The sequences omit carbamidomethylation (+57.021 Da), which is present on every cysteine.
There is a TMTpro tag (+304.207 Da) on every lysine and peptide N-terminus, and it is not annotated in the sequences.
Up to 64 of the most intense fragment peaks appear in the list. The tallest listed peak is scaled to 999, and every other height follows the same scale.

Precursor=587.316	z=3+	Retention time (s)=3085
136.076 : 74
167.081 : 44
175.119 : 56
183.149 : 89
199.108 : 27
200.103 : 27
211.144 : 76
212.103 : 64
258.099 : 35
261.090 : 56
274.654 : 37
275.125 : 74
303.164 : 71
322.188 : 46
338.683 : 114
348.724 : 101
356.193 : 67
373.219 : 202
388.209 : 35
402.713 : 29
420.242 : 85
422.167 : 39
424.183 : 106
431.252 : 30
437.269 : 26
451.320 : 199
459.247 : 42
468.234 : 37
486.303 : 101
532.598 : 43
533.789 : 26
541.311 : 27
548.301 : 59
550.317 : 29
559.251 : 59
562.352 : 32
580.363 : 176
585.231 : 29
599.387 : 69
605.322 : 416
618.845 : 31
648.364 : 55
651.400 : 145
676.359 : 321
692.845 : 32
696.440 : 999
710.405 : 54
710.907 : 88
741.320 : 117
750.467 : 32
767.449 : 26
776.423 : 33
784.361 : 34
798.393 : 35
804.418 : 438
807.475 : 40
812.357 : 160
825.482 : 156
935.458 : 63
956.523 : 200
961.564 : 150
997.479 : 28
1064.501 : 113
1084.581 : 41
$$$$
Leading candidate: DQGAQMEPLLPTR, 99%
Formula: C69[13C]7H127N19[15N]2O24S
Theoretical neutral mass: 1758.9259 Da
Explained intensity: 62%
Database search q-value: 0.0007
From protein: Sodium-driven chloride bicarbonate exchanger (Slc4a10, Q5DTL9)
Location: 5-17
Measured neutral mass: 1758.926 Da
Order taken from the database: P11-T12
Interpreted peaks: {"175.119": "y1", "183.149": "PL-CO internal", "199.108": "PT internal", "200.103": "AQ internal", "211.144": "PL internal", "261.090": "ME internal", "348.724": "y6^2", "356.193": "y3-NH3", "373.219": "y3", "420.242": "b1", "486.303": "y4", "533.789": "y9-H2O^2", "548.301": "b2", "599.387": "y5", "605.322": "b3", "648.364": "a4", "676.359": "b4", "696.440": "y6", "776.423": "a5", "804.418": "b5", "807.475": "y7-H2O", "825.482": "y7", "935.458": "b6", "956.523": "y8", "1064.501": "b7", "1084.581": "y9"}

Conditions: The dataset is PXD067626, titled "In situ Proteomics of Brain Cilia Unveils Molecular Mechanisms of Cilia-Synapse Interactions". Sample species: Mus musculus. The sample: extract: streptavidin-enriched biotinylated proteins; fraction: fraction 4. For digestion, trypsin was used. Fragmentation technique: HCD.